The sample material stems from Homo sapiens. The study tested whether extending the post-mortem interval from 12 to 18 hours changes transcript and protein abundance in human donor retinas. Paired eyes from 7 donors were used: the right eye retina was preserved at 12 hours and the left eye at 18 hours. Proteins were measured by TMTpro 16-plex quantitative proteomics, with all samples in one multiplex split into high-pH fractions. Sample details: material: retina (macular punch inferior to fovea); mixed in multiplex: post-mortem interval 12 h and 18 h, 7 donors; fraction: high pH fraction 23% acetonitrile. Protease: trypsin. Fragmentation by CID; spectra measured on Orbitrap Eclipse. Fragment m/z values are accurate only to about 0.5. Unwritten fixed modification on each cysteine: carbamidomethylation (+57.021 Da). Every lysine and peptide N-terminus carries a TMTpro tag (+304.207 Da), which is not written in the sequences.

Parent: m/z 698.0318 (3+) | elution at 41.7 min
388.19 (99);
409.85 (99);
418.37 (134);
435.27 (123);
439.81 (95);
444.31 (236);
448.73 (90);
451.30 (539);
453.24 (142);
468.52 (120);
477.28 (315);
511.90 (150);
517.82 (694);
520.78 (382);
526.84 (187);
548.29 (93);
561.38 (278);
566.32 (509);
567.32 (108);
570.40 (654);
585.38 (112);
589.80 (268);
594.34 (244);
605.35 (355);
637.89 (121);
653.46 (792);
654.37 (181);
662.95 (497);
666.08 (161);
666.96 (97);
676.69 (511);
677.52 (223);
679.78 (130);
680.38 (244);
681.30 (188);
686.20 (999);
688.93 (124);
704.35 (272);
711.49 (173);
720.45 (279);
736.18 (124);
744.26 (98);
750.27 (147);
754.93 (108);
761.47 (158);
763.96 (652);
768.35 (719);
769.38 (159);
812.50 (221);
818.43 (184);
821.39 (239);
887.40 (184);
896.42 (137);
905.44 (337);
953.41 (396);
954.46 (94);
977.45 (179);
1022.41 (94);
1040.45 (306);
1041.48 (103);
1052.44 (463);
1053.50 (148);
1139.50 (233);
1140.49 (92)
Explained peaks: 653.46 -> y3; 768.35 -> y4; 517.82 -> b8-18^2+; 570.40 -> b9^2+; 763.96 -> b13^2+; 451.30 -> y1; 566.32 -> y2; 662.95 -> b11^2+; 1052.44 -> b8; 953.41 -> y6; 520.78 -> y7^2+; 605.35 -> b3; 905.44 -> b7; 477.28 -> b2; 1040.45 -> y7; 720.45 -> b12^2+; 561.38 -> b9-18^2+; 704.35 -> b4; 589.80 -> b10-18^2+; 594.34 -> y8^2+; 821.39 -> b14^2+; 444.31 -> b7-18^2+; 1139.50 -> b9; 812.50 -> b14-18^2+; 526.84 -> b8^2+; 818.43 -> b6; 887.40 -> b7-18; 654.37 -> y3 13C; 711.49 -> b12-18^2+; 769.38 -> y4 13C; 761.47 -> b5; 1053.50 -> b8 13C; 453.24 -> b7^2+; 896.42 -> y5; 637.89 -> y9^2+; 754.93 -> b13-18^2+; 567.32 -> y2 13C; 1041.48 -> y7 13C; 744.26 -> y12^2+; 954.46 -> y6 13C; 548.29 -> y2-18; 1140.49 -> b9 13C; 448.73 -> y5^2+
Peptide: TAQVGGSFSGQDSDK
Confidence: confident, 99%
Modified residues: only the fixed ones | Calculated mass: 2091.0730 Da | Precursor error: +0.3 ppm | Backbone bonds with an ion: 13 of 14 | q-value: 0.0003 | From protein: Inositol 1,4,5-trisphosphate-gated calcium channel ITPR2 (ITPR2, Q14571) | Location: 1723-1737 | Protein's organism: Homo sapiens | Precursor neutral mass: 2091.074 Da | Residues the ladder does not order: T1-A2